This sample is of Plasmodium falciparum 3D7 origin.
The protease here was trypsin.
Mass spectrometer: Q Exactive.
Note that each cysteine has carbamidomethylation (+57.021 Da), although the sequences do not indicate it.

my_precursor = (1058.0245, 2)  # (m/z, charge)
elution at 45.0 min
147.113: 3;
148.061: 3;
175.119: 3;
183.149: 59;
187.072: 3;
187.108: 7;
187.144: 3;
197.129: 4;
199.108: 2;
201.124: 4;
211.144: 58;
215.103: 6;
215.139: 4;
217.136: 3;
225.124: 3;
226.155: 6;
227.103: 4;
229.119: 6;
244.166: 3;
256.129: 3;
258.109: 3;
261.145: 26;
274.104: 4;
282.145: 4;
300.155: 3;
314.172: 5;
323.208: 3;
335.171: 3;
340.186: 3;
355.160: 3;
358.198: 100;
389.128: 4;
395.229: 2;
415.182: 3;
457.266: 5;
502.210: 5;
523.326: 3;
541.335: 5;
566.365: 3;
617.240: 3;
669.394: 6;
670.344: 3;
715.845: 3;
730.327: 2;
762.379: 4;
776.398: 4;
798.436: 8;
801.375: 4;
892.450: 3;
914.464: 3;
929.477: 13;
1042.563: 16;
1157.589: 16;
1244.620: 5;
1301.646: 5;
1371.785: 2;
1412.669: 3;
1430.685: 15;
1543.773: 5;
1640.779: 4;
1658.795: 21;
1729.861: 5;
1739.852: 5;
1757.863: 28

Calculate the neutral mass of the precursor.
2114.034 Da, the result of (m/z minus 1.00728) times 2.

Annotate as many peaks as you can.
y1: 148.061
y2: 261.145
y3: 358.198
y4: 457.266
b2: 226.155
b5: 541.335
b6: 669.394
b7: 798.436
b8: 929.477
b9: 1042.563
b10: 1157.589
b11: 1244.620
b12: 1301.646
b13: 1430.685
b13²⁺: 715.845
b14: 1543.773
b15: 1658.795
b16: 1757.863
y3-H2O: 340.186
b5-H2O: 523.326
b13-H2O: 1412.669
b15-H2O: 1640.779
b16-H2O: 1739.852
a16: 1729.861
int. PL-CO: 183.149
int. GE: 187.072
int. DV-CO: 187.108
int. TI-CO: 187.144
int. VP: 197.129
int. PT: 199.108
int. ID-CO: 201.124
int. PL: 211.144
int. DV: 215.103
int. TI: 215.139
int. ID: 229.119
int. QE: 258.109
int. SGE: 274.104
int. PTT-H2O: 282.145
int. PTT: 300.155
int. DSGE: 389.128
int. GEID: 415.182
int. PTTIQE: 670.344

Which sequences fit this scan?
KPTTIQEMIDSGEIDVPLE
Estimated probability: 99%
Could also be: none

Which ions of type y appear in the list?
y1, y2, y3 and y4.

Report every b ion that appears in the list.
b2, b5, b6, b7, b8, b9, b10, b11, b12, b13, b14, b15 and b16.

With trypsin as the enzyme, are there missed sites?
None were missed.

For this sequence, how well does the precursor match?
Error in ppm: -5.1 (calculated m/z 1058.0299).